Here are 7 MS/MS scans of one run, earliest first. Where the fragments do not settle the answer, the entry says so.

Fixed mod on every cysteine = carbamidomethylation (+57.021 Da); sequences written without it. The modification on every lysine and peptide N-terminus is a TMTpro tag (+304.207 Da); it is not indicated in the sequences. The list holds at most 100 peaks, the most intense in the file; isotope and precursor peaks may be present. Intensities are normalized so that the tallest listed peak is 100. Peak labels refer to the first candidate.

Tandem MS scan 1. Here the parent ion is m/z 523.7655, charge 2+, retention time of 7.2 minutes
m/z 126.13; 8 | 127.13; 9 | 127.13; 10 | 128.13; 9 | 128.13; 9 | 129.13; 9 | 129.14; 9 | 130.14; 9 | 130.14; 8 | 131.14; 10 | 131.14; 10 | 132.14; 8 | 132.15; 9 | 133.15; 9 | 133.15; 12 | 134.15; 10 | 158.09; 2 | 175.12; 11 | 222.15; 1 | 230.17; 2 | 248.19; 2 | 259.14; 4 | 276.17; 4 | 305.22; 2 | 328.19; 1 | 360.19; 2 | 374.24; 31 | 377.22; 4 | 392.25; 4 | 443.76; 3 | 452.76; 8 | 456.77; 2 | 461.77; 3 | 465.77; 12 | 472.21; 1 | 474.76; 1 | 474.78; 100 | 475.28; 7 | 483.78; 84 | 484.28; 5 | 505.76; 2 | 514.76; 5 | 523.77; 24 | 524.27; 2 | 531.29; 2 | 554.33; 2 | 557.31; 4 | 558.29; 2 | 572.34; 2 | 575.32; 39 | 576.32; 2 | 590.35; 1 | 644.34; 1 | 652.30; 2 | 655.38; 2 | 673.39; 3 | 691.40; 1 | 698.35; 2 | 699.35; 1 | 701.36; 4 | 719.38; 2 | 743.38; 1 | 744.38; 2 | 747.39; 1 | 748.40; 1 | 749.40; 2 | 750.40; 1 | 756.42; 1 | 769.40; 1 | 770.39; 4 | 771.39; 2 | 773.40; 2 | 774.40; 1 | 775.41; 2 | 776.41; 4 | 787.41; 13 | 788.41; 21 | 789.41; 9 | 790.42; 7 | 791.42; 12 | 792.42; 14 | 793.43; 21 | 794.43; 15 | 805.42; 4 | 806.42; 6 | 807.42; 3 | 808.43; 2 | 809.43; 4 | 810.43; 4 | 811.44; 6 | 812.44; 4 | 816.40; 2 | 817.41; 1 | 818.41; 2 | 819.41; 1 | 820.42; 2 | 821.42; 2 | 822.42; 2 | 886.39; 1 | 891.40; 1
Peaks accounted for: -
Peptide: no confident match

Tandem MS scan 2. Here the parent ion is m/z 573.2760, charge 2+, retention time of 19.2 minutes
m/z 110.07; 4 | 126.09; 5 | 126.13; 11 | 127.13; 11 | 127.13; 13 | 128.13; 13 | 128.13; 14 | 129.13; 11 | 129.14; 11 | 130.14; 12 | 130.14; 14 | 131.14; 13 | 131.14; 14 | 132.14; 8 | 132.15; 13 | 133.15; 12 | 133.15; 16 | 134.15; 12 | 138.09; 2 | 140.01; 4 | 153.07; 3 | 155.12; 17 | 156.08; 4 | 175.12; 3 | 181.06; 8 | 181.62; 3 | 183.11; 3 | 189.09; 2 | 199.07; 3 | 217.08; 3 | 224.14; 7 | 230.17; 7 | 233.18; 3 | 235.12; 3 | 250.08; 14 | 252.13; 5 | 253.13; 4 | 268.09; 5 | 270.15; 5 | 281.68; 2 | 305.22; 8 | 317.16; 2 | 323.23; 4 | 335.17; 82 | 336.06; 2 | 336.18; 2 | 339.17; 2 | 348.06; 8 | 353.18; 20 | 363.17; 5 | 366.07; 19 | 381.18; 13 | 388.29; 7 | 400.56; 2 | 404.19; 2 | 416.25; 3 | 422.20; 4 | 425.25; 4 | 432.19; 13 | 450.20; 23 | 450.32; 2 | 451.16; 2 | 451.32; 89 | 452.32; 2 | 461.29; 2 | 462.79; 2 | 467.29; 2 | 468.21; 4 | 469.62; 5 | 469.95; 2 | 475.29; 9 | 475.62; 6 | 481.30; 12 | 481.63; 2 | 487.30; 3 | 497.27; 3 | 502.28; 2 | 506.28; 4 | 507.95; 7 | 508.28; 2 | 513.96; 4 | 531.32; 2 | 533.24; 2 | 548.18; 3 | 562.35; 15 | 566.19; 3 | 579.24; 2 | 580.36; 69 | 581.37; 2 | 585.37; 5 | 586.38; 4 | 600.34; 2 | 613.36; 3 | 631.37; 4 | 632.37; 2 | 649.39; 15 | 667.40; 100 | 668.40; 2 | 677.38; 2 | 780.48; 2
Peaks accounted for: -
Peptide: none found

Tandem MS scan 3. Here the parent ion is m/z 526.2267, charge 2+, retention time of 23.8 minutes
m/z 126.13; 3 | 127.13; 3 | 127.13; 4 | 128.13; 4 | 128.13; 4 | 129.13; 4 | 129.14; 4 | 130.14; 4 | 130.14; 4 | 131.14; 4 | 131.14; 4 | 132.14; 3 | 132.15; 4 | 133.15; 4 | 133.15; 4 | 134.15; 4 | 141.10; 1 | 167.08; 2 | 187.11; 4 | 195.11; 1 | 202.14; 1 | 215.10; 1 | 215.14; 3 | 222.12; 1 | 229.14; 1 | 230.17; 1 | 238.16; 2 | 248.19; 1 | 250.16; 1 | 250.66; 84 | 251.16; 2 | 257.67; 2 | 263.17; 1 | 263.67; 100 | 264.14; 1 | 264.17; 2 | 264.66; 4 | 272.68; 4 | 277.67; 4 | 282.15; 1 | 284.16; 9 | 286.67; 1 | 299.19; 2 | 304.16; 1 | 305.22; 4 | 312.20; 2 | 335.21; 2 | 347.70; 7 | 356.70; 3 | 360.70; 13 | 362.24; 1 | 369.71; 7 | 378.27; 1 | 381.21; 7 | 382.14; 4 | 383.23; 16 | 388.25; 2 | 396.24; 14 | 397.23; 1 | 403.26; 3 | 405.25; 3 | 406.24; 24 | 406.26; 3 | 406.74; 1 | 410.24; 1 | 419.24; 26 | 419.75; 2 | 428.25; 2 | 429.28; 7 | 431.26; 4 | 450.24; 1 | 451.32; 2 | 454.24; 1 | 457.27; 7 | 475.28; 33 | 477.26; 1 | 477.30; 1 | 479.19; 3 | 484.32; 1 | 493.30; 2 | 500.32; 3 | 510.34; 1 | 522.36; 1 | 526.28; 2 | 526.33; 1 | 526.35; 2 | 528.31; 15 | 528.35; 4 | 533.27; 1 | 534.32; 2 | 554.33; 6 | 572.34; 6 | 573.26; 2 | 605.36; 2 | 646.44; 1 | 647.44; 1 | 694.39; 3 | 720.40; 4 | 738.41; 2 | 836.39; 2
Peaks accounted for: -
Peptide: no peptide assigned

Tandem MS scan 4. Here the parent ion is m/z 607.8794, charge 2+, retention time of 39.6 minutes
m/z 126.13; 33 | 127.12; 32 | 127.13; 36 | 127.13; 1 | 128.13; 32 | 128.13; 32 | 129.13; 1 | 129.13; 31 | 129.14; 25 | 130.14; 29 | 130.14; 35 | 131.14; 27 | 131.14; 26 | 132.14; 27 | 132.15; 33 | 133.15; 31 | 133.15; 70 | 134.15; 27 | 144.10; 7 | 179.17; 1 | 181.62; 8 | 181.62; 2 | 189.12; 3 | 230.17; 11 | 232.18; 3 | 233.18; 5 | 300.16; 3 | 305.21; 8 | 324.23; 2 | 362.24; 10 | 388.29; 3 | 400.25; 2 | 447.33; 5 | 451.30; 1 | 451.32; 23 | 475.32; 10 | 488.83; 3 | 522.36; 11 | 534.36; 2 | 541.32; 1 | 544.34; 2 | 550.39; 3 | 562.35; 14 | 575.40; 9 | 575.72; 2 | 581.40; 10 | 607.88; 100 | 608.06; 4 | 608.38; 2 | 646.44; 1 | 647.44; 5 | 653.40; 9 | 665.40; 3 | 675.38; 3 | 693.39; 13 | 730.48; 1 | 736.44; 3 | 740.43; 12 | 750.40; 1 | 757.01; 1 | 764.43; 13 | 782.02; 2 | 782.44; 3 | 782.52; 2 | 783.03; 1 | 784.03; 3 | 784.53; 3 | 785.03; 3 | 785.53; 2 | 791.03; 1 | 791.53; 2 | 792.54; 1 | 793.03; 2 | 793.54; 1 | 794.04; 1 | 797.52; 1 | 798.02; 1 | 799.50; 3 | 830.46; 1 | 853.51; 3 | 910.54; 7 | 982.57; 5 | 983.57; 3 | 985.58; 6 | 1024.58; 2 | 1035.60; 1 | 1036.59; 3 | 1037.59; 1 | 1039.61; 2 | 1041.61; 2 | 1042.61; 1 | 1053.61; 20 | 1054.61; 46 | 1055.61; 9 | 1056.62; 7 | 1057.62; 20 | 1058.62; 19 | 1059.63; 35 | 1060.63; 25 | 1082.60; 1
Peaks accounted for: -
Peptide: unknown

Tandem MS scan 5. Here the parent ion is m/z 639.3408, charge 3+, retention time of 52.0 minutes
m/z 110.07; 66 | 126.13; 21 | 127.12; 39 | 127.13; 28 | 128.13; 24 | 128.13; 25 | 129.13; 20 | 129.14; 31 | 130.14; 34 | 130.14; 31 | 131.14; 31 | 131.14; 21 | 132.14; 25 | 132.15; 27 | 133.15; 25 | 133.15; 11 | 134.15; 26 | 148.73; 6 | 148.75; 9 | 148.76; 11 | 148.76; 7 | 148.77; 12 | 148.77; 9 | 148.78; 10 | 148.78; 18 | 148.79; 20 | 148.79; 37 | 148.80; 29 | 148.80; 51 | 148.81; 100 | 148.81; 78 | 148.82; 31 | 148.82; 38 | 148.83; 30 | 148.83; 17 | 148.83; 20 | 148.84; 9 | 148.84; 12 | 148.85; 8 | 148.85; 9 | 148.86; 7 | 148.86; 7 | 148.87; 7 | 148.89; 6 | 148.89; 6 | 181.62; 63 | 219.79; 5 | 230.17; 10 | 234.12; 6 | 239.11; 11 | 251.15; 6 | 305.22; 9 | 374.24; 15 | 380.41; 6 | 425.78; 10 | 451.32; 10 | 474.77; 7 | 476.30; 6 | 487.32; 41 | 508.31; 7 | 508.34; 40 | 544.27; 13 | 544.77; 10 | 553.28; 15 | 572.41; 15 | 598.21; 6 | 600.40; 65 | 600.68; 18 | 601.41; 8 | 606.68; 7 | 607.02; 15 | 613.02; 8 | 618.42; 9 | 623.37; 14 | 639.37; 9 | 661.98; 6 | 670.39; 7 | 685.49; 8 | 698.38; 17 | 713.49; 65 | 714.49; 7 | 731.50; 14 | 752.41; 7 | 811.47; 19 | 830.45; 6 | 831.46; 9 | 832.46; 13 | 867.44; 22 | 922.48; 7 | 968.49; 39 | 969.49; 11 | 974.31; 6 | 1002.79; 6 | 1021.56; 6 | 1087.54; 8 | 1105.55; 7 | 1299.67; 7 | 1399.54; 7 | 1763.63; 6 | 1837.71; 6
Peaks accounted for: -
Peptide: none found

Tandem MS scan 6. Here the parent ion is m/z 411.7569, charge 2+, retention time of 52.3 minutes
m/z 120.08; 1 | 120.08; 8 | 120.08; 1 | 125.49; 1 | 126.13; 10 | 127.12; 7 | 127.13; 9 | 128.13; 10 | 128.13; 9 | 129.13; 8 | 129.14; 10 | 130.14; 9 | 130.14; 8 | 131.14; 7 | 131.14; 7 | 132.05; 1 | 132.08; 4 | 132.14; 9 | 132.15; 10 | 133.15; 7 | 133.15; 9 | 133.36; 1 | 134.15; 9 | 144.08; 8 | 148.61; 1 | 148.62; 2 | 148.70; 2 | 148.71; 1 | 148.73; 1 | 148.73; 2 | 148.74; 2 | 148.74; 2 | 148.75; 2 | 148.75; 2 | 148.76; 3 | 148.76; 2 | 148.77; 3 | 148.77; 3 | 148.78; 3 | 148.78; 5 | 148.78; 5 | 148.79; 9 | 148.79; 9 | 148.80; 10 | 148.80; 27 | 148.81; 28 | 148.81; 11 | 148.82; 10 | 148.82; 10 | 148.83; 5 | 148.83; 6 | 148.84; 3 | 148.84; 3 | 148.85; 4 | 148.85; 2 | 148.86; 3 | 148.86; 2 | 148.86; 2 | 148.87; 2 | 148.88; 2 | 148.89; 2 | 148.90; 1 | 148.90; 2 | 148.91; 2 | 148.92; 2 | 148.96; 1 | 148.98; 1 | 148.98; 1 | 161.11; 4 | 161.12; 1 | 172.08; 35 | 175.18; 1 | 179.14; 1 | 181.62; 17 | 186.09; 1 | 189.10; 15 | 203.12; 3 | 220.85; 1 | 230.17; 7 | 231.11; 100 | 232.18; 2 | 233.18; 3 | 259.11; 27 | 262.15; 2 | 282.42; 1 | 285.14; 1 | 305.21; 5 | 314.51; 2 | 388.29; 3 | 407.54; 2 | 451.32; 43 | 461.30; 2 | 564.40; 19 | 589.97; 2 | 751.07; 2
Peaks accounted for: -
Peptide: none found

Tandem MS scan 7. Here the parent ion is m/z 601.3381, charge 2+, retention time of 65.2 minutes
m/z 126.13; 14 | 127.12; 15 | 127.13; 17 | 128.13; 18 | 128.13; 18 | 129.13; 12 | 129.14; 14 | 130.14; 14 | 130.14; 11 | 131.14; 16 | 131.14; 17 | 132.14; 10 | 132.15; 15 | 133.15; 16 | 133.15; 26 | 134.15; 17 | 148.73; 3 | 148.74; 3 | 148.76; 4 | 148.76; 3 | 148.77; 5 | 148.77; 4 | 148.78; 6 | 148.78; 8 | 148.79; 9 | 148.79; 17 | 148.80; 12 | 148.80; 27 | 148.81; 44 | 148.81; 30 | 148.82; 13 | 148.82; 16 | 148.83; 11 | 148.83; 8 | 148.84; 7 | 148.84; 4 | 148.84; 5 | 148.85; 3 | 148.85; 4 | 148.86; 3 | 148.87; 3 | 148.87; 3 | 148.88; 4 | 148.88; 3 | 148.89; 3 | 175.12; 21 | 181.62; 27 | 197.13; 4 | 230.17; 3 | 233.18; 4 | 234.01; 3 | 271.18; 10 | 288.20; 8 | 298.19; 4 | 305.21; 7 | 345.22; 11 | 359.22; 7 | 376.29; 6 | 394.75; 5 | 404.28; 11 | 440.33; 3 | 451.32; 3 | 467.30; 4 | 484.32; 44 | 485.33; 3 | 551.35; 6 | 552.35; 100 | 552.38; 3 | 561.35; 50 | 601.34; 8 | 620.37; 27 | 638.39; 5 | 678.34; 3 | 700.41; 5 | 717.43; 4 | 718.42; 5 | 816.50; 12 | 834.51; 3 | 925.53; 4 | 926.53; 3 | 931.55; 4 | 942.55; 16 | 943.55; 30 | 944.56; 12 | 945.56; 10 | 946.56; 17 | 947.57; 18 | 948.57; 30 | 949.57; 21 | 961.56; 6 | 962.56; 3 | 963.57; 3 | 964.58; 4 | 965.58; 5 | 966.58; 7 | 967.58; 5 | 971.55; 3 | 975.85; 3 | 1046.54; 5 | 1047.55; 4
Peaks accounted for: prec-H3PO4²⁺ = 552.35; y4 = 484.32; b3-H3PO4 = 620.37; reporter ion = 133.15; y1 = 175.12; reporter ion = 128.13; reporter ion = 128.13; reporter ion = 134.15; reporter ion = 127.13; reporter ion = 131.14; reporter ion = 131.14; reporter ion = 133.15; reporter ion = 127.12; reporter ion = 132.15; reporter ion = 130.14; reporter ion = 126.13; reporter ion = 129.14; reporter ion = 129.13; b5-H3PO4 = 816.50; b1 = 404.28; reporter ion = 130.14; reporter ion = 132.14; y2-NH3 = 271.18; y2 = 288.20; prec²⁺ = 601.34; tag ion = 305.21; b2 = 551.35; a1 = 376.29; y6-H3PO4 = 700.41; y4-NH3 = 467.30; b4-H3PO4 = 717.43; y4 iso1 = 485.33
Peptide: VFS(ph)PVIR
Chance of being right: 90%
Calculated monoisotopic mass: 1200.6593 Da; Share of listed intensity explained: 46%; Protein's organism: Mus musculus; Residues the ladder does not order: P4-V5

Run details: The analysed material came from Mus musculus. The study tests whether chronic continuous hypoxia (11% oxygen) prevents neurodegeneration in a mouse Parkinson's disease model made by intrastriatal injection of alpha-synuclein preformed fibrils, with alpha-synuclein monomer as the control. Substantia nigra proteomes and phosphoproteomes from four groups (monomer or fibril injection, each under normoxia or hypoxia) were quantified by TMTpro multiplexing. Sample conditions: strain: C57BL/6J; material: substantia nigra; extract: phosphopeptide enrichment (Fe-NTA); method: TMTpro multiplex, Orbitrap LC-MS/MS; mixed conditions: alpha-synuclein monomer or preformed fibril injection, normoxia (21% oxygen) or hypoxia (11% oxygen). Enzymatic digestion was performed using trypsin. Fragmented using HCD.